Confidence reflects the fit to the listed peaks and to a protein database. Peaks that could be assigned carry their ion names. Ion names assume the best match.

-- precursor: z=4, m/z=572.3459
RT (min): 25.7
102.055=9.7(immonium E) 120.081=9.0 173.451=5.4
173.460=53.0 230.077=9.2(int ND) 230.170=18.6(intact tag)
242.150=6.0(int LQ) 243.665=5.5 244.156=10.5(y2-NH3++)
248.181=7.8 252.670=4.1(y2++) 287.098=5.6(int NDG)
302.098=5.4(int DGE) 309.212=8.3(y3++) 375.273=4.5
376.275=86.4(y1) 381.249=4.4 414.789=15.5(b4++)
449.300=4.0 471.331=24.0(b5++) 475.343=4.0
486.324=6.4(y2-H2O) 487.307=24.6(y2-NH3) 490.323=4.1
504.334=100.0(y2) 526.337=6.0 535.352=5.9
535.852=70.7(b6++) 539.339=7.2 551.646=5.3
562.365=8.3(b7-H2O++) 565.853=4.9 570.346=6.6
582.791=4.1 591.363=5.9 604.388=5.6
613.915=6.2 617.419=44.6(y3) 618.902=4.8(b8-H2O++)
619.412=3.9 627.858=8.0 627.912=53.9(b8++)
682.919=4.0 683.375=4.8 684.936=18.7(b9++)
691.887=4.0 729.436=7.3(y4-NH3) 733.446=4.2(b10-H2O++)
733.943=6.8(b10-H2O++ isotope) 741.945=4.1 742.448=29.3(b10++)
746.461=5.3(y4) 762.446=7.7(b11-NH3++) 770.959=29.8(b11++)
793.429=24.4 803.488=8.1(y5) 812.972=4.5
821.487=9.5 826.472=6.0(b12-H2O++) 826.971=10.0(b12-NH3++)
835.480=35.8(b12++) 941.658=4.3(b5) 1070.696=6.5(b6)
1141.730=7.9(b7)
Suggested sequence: [TMT6plex]-K[TMT6plex]VAAIEALNDGELQK[TMT6plex]
Confidence in the match: very high, 99%
Modifications: a TMT 6/10/11-plex tag on the N-terminus, a TMT 6/10/11-plex tag on K1 and a TMT 6/10/11-plex tag on K15; Calculated monoisotopic mass: 2285.3563 Da; Explained intensity: 76%; Backbone bonds with an ion: 11 of 14; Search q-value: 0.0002; Precursor neutral mass: 2285.354 Da

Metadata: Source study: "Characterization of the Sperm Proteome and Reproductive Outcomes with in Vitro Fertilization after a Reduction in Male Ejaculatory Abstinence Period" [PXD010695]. The sample was obtained from Homo sapiens. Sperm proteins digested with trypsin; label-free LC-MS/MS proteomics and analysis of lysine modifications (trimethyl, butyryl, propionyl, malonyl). The sample: material: sperm from semen; clinical group: normal. The enzyme used for digestion was trypsin. Data were collected with HCD fragmentation on Orbitrap Fusion.